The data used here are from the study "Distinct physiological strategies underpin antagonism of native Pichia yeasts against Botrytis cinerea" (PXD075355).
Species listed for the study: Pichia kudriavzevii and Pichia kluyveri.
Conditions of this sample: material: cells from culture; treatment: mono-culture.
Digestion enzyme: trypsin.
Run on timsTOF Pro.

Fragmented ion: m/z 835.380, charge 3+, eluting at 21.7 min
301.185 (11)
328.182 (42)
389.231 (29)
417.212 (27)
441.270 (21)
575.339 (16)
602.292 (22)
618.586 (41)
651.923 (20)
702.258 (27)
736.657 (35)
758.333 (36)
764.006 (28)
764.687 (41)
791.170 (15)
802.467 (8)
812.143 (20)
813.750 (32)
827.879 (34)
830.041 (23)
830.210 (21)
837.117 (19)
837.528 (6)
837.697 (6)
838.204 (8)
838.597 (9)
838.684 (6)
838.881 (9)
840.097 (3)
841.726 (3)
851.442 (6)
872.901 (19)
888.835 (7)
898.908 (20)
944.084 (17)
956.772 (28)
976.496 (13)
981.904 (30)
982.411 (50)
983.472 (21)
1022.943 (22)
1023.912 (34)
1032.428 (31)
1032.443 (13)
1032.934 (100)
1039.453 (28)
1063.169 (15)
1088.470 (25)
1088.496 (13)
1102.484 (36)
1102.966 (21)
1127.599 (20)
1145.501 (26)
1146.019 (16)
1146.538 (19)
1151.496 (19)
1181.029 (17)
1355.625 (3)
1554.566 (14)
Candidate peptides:
1. DVLITESGWPTQGTAYGTC[+57.0215]QPGK and a potassium ion in place of a proton (+37.956 Da), position not fixed by the fragments (weak)
Ions assigned: y3 301.185; y18++ 981.904; y19++ 1032.428; y21++ 1145.501; y21+++ 764.006; b3 328.182; b4 441.270; b9 1039.453; y19-NH3++ 1023.912; y18++ isotope 982.411